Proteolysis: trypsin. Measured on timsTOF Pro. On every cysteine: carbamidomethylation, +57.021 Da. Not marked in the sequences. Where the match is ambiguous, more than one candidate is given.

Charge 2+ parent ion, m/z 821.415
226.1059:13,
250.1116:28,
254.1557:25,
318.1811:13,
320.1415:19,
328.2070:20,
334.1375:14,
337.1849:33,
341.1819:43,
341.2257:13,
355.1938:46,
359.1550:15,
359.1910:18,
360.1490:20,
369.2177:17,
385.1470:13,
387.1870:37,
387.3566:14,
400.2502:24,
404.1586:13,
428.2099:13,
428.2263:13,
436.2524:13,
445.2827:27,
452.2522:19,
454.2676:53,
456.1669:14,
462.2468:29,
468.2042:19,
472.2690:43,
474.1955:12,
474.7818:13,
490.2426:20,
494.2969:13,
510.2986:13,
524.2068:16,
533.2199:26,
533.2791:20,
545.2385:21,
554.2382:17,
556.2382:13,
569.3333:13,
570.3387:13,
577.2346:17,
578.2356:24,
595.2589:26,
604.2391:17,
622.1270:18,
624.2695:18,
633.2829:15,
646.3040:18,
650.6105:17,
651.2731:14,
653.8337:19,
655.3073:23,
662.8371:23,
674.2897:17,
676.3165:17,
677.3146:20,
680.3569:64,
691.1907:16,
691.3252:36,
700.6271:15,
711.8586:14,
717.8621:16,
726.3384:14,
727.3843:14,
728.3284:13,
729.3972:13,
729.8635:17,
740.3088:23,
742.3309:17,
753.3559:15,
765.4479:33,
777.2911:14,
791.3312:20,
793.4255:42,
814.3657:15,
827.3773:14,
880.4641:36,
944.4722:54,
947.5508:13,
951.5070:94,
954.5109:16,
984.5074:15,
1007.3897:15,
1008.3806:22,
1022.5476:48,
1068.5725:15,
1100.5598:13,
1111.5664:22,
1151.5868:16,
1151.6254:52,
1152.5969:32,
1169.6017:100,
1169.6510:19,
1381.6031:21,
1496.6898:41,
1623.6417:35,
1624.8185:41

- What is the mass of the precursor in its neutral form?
  Neutral mass = 2 × (m/z − 1.00728) = 1640.815 Da.

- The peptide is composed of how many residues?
  15 residues in total.

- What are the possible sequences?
    STSTNSIASIFAWTR 99%

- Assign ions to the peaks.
  951.5070 is y8, 680.3569 is y5, 944.4722 is b10-H2O, 1151.6254 is y10, 793.4255 is y6, 880.4641 is y7, 691.3252 is b7, 462.2468 is y3, 578.2356 is b6, 533.2791 is y4, 359.1910 is internal SIAS, 674.2897 is b7-NH3, 359.1550 is b4-H2O, 727.3843 is y13^2+

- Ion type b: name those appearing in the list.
  b6 and b7.

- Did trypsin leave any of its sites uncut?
  Zero.